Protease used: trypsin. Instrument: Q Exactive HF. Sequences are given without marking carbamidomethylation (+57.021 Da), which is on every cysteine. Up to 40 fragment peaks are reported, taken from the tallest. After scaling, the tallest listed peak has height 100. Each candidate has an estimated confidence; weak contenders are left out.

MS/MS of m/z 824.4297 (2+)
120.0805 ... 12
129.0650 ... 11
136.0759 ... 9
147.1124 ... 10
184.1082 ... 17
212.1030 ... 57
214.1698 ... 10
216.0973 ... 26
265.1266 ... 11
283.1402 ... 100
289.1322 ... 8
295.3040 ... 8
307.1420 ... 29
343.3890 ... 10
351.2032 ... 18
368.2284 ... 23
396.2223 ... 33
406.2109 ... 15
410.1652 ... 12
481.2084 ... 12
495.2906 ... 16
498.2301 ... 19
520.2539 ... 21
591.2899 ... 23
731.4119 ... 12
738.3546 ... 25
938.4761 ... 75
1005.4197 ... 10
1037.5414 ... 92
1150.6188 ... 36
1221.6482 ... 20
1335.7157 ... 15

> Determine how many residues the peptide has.
15 amino acid residues.

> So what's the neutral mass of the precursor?
The neutral mass is 1646.845 Da, from (m/z − 1.00728) × 2.

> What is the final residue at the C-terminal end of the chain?
Lysine, symbol K.

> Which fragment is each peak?
y1 +K 147.11, y2 +C 307.14, y3 +V 406.21, y4 +N 520.25, y5 +A 591.29, y6 +F 738.35, y8 +LS 938.48, y9 +V 1037.54, y10 +I 1150.62, y12 +NA 1335.72, b2 +TN 216.10, b5 +PNA 498.23, y2-H2O 289.13, b4-NH3 410.17, int(NP-CO) 184.11, int(NP) 212.10, int(PNA) 283.14, int(PNAI) 396.22, int(PNAIV) 495.29, immonium F 120.08

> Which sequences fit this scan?
1. TNPNAIVLSFANVCK | firm, 99%